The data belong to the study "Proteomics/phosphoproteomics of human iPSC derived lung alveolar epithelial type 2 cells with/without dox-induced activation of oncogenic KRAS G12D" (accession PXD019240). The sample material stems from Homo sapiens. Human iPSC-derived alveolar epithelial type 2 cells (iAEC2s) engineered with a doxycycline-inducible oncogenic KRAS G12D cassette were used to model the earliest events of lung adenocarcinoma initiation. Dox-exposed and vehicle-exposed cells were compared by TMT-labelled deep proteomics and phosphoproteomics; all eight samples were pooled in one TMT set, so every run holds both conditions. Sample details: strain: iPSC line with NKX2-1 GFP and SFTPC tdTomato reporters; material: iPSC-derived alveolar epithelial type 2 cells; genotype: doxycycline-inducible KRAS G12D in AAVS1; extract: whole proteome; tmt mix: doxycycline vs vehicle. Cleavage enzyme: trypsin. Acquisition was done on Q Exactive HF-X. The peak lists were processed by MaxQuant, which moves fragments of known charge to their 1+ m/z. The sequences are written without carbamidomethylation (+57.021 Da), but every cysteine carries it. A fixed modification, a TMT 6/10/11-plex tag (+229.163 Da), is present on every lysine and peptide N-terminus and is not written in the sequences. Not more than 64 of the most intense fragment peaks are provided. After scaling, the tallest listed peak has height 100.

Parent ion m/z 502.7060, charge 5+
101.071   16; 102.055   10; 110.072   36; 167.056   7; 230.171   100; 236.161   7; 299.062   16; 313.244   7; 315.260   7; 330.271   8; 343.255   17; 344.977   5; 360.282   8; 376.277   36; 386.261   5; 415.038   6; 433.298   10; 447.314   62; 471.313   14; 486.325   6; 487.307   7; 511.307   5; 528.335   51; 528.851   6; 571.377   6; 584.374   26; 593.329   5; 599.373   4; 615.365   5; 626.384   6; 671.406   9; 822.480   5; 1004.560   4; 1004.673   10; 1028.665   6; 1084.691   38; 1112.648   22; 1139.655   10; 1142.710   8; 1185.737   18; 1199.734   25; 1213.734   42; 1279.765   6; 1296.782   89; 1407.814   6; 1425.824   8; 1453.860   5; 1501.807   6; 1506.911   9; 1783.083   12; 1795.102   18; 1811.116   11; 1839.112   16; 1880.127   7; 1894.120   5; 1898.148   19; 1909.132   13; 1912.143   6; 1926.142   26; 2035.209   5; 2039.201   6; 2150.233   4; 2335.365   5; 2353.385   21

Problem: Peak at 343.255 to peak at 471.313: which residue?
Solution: Observed difference: 128.058. Matching residue: glutamine (Q). Residue mass: 128.059.

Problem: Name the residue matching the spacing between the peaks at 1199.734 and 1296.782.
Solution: A difference of 97.048 is observed; it matches proline (P), residue mass 97.053.

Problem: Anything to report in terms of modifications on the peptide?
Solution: Negative.

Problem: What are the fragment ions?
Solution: imm Q at 101.071, imm E at 102.055, imm H at 110.072, intact tag at 230.171, a1 at 315.260, b1 at 343.255, y1 at 376.277, y2 at 447.314, b2 at 471.313, internal-QK at 486.325, internal-KE at 487.307, b3-NH3 at 511.307, b3 at 528.335, a4 at 571.377, y3 at 584.374, b4 at 599.373, internal-QKE at 615.365, internal-PGNK at 626.384, y4 at 671.406, y5 at 1028.665, b6 at 1084.691, y6 at 1142.710, a7 at 1185.737, y7 at 1199.734, b7 at 1213.734, y8-NH3 at 1279.765, y8 at 1296.782, y9-H2O at 1407.814, y9 at 1425.824, y10 at 1783.083, a11 at 1811.116, b11 at 1839.112, y11-NH3 at 1894.120, a12 at 1898.148, b12-NH3 at 1909.132, b12 at 1926.142, y13 at 2039.201, y14-NH3 at 2150.233

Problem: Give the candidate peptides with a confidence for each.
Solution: IQGAQKEPGNKSHAK (confidence 99%)